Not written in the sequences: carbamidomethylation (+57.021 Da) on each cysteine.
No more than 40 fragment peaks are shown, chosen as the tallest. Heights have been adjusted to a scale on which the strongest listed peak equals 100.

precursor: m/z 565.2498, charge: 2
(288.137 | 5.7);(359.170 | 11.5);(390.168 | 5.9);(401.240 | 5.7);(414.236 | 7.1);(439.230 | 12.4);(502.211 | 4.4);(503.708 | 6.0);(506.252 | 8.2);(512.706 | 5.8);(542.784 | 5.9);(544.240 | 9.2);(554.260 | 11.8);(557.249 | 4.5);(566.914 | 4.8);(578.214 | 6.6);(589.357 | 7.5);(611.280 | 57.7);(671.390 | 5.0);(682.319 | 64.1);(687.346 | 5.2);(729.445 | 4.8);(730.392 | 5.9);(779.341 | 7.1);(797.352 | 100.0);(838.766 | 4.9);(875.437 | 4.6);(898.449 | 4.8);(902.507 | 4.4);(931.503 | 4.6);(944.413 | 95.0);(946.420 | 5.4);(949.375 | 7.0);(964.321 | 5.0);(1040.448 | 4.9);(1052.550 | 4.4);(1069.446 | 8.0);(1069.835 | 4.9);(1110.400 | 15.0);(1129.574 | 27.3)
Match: ANFDAGDYTR
ID confidence: very strong
Not ruled out: none close
Modifications: none
Calculated monoisotopic mass: 1128.4836 Da
Error: +1.3 ppm
Intensity explained: 63%
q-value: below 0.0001
Labelled peaks: y7-H2O²⁺ = 390.168 | y3 = 439.230 | y4 = 554.260 | y5 = 611.280 | y6 = 682.319 | y7-H2O = 779.341 | y7 = 797.352 | y8 = 944.413 | y9-H2O = 1040.448

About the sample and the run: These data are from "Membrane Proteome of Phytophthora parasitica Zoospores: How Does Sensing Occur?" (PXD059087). The sample is from Phytophthora nicotianae. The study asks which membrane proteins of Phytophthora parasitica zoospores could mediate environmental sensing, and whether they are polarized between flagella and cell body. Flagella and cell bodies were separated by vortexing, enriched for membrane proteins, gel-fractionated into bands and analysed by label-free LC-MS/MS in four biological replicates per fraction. Sample details: material: zoospore flagella membrane fraction; time: zoospore stage; medium: V8 liquid medium, then 2% water agar for 7 days, zoospores released in water; extract: membrane-enriched (Mem-PER), SDS-PAGE gel band in-gel tryptic digest. Protease for the digest: trypsin. Analysis was carried out on timsTOF Pro.